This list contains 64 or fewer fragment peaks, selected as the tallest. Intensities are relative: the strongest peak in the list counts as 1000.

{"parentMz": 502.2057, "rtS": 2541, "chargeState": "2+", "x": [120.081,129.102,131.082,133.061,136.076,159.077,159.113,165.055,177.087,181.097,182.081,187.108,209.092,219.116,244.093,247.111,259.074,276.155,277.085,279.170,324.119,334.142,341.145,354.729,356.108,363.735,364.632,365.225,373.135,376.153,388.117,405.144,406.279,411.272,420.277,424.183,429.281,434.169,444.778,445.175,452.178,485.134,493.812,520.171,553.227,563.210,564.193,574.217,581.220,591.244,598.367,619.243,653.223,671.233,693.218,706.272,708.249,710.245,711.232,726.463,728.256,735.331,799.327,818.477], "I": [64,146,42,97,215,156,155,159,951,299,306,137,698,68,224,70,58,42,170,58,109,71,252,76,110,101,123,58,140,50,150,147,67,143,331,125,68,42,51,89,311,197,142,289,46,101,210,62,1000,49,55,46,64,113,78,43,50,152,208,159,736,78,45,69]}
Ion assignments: 581.220 is b5+, 177.087 is y2+, 728.256 is b6+, 209.092 is b2+, 452.178 is b4+, 181.097 is a2+, 520.171 is internal DQEM(ox), 341.145 is internal PDQ, 244.093 is internal DQ, 564.193 is b5-NH3+, 711.232 is b6-NH3+, 277.085 is internal EM(ox), 159.077 is y2-H2O+, 159.113 is internal VS-CO, 710.245 is b6-H2O+, 405.144 is internal QEM(ox), 373.135 is internal DQE, 187.108 is internal VS, 424.183 is a4+, 324.119 is b3+, 563.210 is b5-H2O+, 334.142 is internal M(ox)VS, 247.111 is internal M(ox)V, 219.116 is internal M(ox)V-CO, 259.074 is internal EM(ox)-H2O, 376.153 is internal EM(ox)V, 553.227 is a5+, 434.169 is b4-H2O+, 276.155 is y3+
Proposed peptide: (pyro)-QPDQEM(ox)VSA
ID confidence: 99%
Lower-ranked matches: -
Mods: cyclisation to pyroglutamate on the N-terminus and oxidation on M6
Chemical formula: C40H62N10O18S
Backbone bonds with an ion: 6 of 8
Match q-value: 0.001
Protein: 4-hydroxyphenylpyruvate dioxygenase (HPD, P32754)
Species: Homo sapiens
Observed mass: 1002.397 Da
Residues the ladder does not order: Q1-P2, S8-A9

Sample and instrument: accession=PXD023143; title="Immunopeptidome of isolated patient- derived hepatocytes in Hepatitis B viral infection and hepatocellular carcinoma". The sample was taken from Homo sapiens. Sample conditions: extract: HLA-I bound peptides (immunoprecipitation). The spectra come from peptides that were not subjected to protease digestion. Instrument: Orbitrap Fusion Lumos (fragmentation by HCD).